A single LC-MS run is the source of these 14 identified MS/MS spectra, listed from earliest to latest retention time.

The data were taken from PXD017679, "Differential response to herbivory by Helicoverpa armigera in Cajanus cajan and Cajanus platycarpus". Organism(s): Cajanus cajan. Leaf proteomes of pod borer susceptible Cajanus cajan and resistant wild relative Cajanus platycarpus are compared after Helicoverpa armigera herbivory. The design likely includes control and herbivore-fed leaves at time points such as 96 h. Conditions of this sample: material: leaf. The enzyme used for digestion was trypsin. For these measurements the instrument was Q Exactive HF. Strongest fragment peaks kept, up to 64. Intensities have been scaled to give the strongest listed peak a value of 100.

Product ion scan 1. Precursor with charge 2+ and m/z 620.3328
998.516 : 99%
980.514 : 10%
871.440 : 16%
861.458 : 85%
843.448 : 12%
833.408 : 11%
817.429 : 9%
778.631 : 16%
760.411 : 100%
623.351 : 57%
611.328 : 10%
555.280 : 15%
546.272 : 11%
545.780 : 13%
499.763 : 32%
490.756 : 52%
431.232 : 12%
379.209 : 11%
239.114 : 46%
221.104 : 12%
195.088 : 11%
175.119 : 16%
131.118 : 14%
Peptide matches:
  LQHTHTTFVR (prob. 0.99)
Fragment matches: y1 = 175.119; HT-18 internal = 221.104; HT internal = 239.114; b3 = 379.209; y7^2 = 431.232; y8-18^2 = 490.756; y8^2 = 499.763; y9-17^2 = 555.280; precursor-18^2 = 611.328; y5 = 623.351; y6 = 760.411; y7-18 = 843.448; y7 = 861.458; y8-18 = 980.514; y8 = 998.516

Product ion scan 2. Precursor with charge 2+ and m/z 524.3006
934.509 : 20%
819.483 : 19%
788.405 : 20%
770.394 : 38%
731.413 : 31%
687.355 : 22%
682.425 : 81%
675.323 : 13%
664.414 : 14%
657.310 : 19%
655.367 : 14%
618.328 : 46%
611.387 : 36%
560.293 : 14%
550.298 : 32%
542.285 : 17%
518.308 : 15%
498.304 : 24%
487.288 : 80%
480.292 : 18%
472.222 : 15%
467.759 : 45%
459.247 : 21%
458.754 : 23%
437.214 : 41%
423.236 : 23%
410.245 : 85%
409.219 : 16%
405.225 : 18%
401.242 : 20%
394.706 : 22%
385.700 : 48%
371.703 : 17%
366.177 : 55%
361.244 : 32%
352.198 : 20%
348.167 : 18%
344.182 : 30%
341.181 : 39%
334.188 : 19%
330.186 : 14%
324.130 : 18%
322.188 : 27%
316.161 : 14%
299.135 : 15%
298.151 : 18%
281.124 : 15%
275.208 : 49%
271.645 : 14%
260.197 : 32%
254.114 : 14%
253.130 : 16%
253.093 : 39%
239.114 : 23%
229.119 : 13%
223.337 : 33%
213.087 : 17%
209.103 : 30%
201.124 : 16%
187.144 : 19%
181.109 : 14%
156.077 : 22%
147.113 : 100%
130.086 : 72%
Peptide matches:
  IDHALHTIK (prob. 0.99)
Fragment matches: y1-17 = 130.086; y1 = 147.113; HA-28 internal = 181.109; a2 = 201.124; HA internal = 209.103; b2 = 229.119; HT internal = 239.114; DH internal = 253.093; y2 = 260.197; HAL internal = 322.188; DHA internal = 324.130; LHT-18 internal = 334.188; b6^2 = 344.182; b3-18 = 348.167; LHT internal = 352.198; y3 = 361.244; b3 = 366.177; b7-18^2 = 385.700; b7^2 = 394.706; y7-18^2 = 401.242; a4 = 409.219; y7^2 = 410.245; ALHT internal = 423.236; b4 = 437.214; y8-18^2 = 458.754; y8-17^2 = 459.247; y8^2 = 467.759; y4-18 = 480.292; y4 = 498.304; b5 = 550.298; y5 = 611.387; y6-18 = 664.414; y6 = 682.425; b6 = 687.355; b7-18 = 770.394; b7 = 788.405; y7 = 819.483; y8 = 934.509

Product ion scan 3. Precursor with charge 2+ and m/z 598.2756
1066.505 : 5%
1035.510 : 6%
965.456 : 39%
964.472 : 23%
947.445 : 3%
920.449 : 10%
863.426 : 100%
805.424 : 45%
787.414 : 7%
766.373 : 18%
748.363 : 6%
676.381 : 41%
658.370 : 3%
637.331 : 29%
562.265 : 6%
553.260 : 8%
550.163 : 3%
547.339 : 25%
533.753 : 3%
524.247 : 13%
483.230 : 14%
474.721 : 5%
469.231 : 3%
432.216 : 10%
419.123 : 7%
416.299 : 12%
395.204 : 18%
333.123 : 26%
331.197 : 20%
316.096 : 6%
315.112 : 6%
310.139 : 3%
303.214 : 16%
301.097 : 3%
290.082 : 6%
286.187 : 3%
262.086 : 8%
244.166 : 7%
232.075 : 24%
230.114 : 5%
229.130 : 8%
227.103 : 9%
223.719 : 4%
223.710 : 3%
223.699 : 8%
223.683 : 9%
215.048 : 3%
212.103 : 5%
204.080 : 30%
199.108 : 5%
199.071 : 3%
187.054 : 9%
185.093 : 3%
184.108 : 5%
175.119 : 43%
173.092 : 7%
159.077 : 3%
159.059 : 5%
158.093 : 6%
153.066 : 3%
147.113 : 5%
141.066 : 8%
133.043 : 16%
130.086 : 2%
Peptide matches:
  C[+57.0215]ATPELEYGR (prob. 0.99)
Fragment matches: a1 = 133.043; y1-17 = 158.093; AT internal = 173.092; y1 = 175.119; TP internal = 199.108; a2 = 204.080; PE internal = 227.103; b2 = 232.075; b3-18 = 315.112; b3 = 333.123; y3 = 395.204; y7^2 = 432.216; PELE internal = 469.231; y4 = 524.247; y5 = 637.331; y6-18 = 748.363; y6 = 766.373; y7 = 863.426; y8-17 = 947.445; y8 = 964.472; y9 = 1035.510

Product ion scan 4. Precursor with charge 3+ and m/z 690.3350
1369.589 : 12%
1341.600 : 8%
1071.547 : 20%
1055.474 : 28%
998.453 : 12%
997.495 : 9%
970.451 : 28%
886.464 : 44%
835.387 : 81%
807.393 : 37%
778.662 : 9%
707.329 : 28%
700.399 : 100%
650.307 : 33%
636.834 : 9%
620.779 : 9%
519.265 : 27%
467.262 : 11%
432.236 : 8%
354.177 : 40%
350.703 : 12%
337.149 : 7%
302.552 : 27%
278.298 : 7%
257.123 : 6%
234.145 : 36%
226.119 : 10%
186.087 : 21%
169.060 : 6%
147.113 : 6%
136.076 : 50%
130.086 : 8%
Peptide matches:
  RFQSMGQYGQGEPQQISK (prob. 0.99)
Fragment matches: y1-17 = 130.086; immonium Y = 136.076; y1 = 147.113; GQ internal = 186.087; PQ internal = 226.119; y2 = 234.145; QQ internal = 257.123; y6^2 = 350.703; PQQ internal = 354.177; b3 = 432.236; PQQI internal = 467.262; b4 = 519.265; b11^2 = 620.779; b5 = 650.307; y6 = 700.399; b6 = 707.329; a7 = 807.393; b7 = 835.387; y8 = 886.464; a8 = 970.451; y9-17 = 997.495; b8 = 998.453; b9 = 1055.474; y10 = 1071.547; a12 = 1341.600; b12 = 1369.589

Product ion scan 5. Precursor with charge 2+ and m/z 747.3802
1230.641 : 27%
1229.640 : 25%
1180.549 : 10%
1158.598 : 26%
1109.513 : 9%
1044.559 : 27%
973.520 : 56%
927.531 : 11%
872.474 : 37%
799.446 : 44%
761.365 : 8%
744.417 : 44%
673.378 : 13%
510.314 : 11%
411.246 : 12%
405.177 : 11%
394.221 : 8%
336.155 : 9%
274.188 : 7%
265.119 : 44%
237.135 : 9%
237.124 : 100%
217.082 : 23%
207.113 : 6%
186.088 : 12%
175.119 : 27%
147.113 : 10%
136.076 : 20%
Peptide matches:
  TYANATQAYVHVR (prob. 0.99)
Fragment matches: immonium Y = 136.076; y1 = 175.119; AN internal = 186.088; a2 = 237.124; VH internal = 237.135; b2 = 265.119; y2 = 274.188; b3 = 336.155; y3-17 = 394.221; y3 = 411.246; y4 = 510.314; y5 = 673.378; y6 = 744.417; y7 = 872.474; y8 = 973.520; y9 = 1044.559; y10 = 1158.598; y11 = 1229.640; y11 13C = 1230.641

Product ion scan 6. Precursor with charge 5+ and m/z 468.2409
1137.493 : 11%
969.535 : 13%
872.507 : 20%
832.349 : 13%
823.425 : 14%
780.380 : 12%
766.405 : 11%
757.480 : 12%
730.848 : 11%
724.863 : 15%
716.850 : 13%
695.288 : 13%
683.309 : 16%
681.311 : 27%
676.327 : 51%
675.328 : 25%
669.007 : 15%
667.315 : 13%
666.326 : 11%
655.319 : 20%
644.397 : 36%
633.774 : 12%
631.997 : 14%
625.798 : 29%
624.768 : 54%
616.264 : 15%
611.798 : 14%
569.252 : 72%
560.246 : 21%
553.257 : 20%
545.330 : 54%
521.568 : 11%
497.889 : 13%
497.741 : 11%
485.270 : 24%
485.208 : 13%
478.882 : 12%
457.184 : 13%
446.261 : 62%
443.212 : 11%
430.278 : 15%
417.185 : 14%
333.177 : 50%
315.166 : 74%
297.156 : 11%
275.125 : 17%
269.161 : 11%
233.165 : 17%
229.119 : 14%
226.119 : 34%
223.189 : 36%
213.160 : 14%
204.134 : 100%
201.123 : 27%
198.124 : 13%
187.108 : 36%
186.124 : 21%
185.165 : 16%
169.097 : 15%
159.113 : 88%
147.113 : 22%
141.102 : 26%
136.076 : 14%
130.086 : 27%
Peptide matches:
  AGSVEPAHHHTFGHDLVVIEGK (prob. 0.90)
Fragment matches: y1-17 = 130.086; y1 = 147.113; y2-18 = 186.124; y2-17 = 187.108; y2 = 204.134; b4-18 = 297.156; b4 = 315.166; y3 = 333.177; PAHH internal = 443.212; y4 = 446.261; FGHD internal = 457.184; y5 = 545.330; y17^3 = 631.997; y6 = 644.397; b19^3 = 669.007; y7 = 757.480; y8 = 872.507

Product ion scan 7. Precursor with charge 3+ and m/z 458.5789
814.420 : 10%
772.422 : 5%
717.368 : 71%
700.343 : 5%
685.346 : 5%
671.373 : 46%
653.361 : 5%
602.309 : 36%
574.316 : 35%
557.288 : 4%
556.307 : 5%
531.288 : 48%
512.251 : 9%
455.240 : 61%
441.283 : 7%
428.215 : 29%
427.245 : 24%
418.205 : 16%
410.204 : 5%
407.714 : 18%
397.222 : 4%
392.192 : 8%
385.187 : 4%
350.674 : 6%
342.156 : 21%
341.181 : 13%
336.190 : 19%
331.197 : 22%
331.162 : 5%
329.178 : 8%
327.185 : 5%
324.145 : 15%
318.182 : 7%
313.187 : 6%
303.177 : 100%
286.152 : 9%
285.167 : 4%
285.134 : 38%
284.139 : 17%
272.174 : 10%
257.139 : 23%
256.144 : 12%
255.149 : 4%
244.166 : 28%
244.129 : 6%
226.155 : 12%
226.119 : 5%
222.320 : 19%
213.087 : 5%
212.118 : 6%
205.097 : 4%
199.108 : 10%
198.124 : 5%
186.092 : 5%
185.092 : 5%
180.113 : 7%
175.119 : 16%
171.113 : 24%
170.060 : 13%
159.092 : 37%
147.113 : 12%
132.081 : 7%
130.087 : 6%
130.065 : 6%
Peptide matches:
  HFGLFTPDKSPK (prob. 0.99)
Fragment matches: y1-17 = 130.087; y1 = 147.113; y2-18 = 226.155; y2 = 244.166; a2 = 257.139; b2 = 285.134; y3-18 = 313.187; FGL internal = 318.182; b3-18 = 324.145; y6-18^2 = 327.185; DKS internal = 331.162; y3 = 331.197; y6^2 = 336.190; PDK internal = 341.181; b3 = 342.156; a4 = 427.245; PDKS internal = 428.215; y4-18 = 441.283; b4 = 455.240; y5-18 = 556.307; y5-17 = 557.288; y5 = 574.316; b5 = 602.309; y6-18 = 653.361; y6 = 671.373; b6-18 = 685.346; y7 = 772.422
Apparently also in the isolation window: TPWLDQR (2+, m/z 458.24): y1 = 175.119; b2 = 199.108; y2 = 303.177; b3 = 385.187; y3 = 418.205; y4 = 531.288; y5 = 717.368; y6 = 814.420

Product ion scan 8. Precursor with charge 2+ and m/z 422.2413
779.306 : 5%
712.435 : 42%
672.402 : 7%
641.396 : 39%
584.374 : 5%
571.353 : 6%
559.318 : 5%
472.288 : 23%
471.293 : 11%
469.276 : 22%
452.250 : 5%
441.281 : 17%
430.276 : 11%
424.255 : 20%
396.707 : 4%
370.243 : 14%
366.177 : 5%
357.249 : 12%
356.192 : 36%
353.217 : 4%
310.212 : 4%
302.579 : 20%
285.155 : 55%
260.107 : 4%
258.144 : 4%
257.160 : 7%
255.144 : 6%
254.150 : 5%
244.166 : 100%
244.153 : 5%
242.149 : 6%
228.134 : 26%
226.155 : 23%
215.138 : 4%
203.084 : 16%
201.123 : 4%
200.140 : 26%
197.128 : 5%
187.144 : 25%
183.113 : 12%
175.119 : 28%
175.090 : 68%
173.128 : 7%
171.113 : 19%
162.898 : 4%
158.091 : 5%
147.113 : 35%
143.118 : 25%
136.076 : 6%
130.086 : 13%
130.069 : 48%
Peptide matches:
  MAGLNIPK (prob. 0.99)
Fragment matches: y1-17 = 130.086; y1 = 147.113; a2 = 175.090; b2 = 203.084; y2-18 = 226.155; AGL internal = 242.149; y2 = 244.166; b3 = 260.107; GLN internal = 285.155; AGLN internal = 356.192; y3 = 357.249; y4 = 471.293; y5 = 584.374; y6 = 641.396; y7 = 712.435

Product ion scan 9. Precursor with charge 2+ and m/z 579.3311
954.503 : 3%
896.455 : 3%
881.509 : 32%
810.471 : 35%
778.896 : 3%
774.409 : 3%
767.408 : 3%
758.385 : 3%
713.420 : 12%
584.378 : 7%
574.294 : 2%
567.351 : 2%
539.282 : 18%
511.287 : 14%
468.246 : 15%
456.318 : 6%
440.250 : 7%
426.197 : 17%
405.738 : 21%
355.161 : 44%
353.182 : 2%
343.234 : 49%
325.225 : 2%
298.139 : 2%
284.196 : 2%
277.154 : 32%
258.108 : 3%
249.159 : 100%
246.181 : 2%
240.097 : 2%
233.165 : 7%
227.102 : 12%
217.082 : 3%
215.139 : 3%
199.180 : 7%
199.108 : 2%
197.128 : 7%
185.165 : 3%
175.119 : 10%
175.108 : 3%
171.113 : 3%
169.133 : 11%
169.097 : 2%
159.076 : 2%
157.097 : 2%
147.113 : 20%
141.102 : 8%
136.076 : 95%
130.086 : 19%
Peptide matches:
  YIAPEQIPVK (prob. 0.99)
Fragment matches: y1-17 = 130.086; immonium Y = 136.076; AP-28 internal = 141.102; y1 = 147.113; AP internal = 169.097; PV-28 internal = 169.133; PV internal = 197.128; PE-28 internal = 199.108; PE internal = 227.102; EQ-18 internal = 240.097; y2 = 246.181; a2 = 249.159; EQ internal = 258.108; b2 = 277.154; APE internal = 298.139; y3-18 = 325.225; y3 = 343.234; PEQ internal = 355.161; y7^2 = 405.738; APEQ internal = 426.197; y4 = 456.318; PEQI internal = 468.246; y5-17 = 567.351; y5 = 584.378; y6 = 713.420; y7 = 810.471; y8 = 881.509

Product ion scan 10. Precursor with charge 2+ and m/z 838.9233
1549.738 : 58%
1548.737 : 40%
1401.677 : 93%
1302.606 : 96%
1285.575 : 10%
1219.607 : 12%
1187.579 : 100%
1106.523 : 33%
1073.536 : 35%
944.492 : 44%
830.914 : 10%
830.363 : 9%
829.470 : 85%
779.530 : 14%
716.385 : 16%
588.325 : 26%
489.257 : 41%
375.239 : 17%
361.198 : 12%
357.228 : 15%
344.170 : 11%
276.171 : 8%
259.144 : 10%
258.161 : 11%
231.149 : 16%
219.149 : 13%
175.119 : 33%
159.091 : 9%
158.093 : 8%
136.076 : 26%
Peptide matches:
  KFVDNEDLQVQWR (prob. 0.99)
Fragment matches: y1-17 = 158.093; immonium W = 159.091; y1 = 175.119; b2-18 = 258.161; b2-17 = 259.144; b2 = 276.171; y2-17 = 344.170; b3-18 = 357.228; y2 = 361.198; b3 = 375.239; y3 = 489.257; y4 = 588.325; y5 = 716.385; y6 = 829.470; b7-18 = 830.363; y7 = 944.492; y8 = 1073.536; y9 = 1187.579; y10-17 = 1285.575; y10 = 1302.606; y11 = 1401.677; y12 = 1548.737; y12 13C = 1549.738

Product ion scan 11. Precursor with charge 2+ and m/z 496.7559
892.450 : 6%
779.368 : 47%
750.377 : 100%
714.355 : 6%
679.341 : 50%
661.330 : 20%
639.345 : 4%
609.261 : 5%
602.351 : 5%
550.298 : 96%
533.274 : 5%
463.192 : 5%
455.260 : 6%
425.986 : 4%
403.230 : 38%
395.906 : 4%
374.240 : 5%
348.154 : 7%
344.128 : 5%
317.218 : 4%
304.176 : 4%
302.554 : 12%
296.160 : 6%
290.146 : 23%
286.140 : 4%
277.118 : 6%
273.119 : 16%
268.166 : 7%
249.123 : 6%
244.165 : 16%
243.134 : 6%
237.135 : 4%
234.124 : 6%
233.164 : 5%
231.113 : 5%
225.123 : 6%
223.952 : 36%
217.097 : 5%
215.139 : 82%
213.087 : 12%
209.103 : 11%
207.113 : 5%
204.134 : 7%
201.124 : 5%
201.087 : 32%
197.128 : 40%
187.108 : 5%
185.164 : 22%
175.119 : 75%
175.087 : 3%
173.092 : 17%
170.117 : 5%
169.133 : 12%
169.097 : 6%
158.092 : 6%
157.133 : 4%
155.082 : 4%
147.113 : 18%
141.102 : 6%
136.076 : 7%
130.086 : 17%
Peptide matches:
  ELAEFLDR (prob. 0.99)
Fragment matches: y1-17 = 158.092; AE-28 internal = 173.092; y1 = 175.119; AE internal = 201.087; a2 = 215.139; b2-18 = 225.123; b2 = 243.134; EF-28 internal = 249.123; y2-17 = 273.119; EF internal = 277.118; y2 = 290.146; b3-18 = 296.160; AEF internal = 348.154; y3 = 403.230; y4-17 = 533.274; y4 = 550.298; y5-18 = 661.330; y5 = 679.341; y6 = 750.377

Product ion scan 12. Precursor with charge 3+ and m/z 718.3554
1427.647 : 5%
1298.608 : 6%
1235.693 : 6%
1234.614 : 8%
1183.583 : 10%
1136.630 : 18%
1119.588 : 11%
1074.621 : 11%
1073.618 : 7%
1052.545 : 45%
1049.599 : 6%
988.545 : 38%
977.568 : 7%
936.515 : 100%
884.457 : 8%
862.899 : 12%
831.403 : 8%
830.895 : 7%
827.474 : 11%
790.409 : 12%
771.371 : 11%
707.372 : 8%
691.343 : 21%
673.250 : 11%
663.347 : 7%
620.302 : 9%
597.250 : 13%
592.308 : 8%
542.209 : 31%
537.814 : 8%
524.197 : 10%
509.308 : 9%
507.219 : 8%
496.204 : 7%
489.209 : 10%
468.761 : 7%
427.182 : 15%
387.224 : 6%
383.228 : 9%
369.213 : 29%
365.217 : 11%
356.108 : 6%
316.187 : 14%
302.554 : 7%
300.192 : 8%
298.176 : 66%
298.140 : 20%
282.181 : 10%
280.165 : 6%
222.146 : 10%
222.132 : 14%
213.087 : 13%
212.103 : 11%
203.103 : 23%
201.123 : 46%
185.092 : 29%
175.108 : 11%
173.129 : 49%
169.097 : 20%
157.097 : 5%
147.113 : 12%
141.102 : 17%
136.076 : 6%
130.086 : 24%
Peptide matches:
  TTILPAEEDMPAIM[+15.9949]DSFKK (prob. 0.99)
Fragment matches: y1-17 = 130.086; y1 = 147.113; a2 = 175.108; b2-18 = 185.092; b2 = 203.103; LPA internal = 282.181; PAE internal = 298.140; b3-18 = 298.176; b3 = 316.187; PAEE internal = 427.182; y4 = 509.308; PAEED internal = 542.209; PAEEDM internal = 673.250; y6-64 = 707.372; y6 = 771.371; y15-64^2 = 830.895; y15-64^2 13C = 831.403; y15^2 = 862.899; y7 = 884.457; y9-64 = 988.545; y9 = 1052.545; y10-64 = 1119.588; y10 = 1183.583; y11-64 = 1234.614; y11 = 1298.608; y12 = 1427.647

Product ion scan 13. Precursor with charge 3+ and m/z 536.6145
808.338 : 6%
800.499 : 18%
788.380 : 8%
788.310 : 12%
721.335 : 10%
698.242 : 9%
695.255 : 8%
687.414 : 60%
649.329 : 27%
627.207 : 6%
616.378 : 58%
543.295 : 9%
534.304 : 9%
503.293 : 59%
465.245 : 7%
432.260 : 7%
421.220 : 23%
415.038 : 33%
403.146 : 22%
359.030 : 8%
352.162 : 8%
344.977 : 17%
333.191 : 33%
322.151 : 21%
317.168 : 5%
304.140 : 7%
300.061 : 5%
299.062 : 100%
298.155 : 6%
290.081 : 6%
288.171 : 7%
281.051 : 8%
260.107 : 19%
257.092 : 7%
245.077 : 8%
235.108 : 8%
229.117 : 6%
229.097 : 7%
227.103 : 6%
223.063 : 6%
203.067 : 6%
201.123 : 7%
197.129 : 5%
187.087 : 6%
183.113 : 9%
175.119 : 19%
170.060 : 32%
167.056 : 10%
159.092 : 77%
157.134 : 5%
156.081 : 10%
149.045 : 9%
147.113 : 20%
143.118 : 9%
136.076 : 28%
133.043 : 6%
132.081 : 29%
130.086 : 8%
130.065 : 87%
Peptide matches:
  ISDEAYEIALSQIR (prob. 0.90)
Fragment matches: immonium Y = 136.076; y1 = 175.119; b2-18 = 183.113; b2 = 201.123; SDEA internal = 403.146; y4 = 503.293; y5 = 616.378; y6 = 687.414; y7 = 800.499; b7 = 808.338

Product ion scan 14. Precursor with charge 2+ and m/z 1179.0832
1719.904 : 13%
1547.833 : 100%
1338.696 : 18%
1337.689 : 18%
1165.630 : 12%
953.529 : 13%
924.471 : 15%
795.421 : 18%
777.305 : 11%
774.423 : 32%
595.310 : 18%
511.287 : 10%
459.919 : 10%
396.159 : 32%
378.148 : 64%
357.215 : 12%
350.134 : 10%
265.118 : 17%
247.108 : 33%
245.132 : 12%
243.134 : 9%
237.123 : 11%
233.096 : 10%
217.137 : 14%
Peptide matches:
  YTMIEGDPLGDKLESIGYEVK (prob. 0.90)
Fragment matches: MI-28 internal = 217.137; TM internal = 233.096; a2 = 237.123; IE internal = 243.134; MI internal = 245.132; b2-18 = 247.108; b2 = 265.118; GYE internal = 350.134; y3-18 = 357.215; b3-18 = 378.148; b3 = 396.159; PLGDK internal = 511.287; y5 = 595.310; y14^2 = 774.423; y7 = 795.421; y8 = 924.471; y10 = 1165.630; y12 = 1337.689; y12 13C = 1338.696; y14 = 1547.833; y16 = 1719.904